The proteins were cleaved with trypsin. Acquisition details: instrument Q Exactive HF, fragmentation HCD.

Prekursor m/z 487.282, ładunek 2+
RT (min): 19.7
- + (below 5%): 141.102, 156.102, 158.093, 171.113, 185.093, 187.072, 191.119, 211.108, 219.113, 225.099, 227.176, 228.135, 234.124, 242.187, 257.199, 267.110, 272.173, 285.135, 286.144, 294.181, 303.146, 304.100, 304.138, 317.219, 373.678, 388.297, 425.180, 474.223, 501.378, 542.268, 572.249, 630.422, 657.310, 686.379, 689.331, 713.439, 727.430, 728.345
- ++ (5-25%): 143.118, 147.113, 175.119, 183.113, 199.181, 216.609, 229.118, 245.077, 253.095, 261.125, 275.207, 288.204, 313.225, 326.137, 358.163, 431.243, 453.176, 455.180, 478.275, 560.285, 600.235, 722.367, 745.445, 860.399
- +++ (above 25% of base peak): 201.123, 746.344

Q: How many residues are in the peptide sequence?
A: It contains 8 residues.

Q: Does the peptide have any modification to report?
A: No modifications to list.

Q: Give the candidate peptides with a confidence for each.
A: EVDELIKK, 0.99

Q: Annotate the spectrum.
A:
201.123 a2
147.113 y1
745.445 y6
229.118 b2
275.207 y2
478.275 parent-H2O 2+
358.163 internal DEL
455.180 b4-H2O
326.137 b3-H2O
211.108 b2-H2O
501.378 y4
630.422 y5
388.297 y3
257.199 y2-H2O
727.430 y6-H2O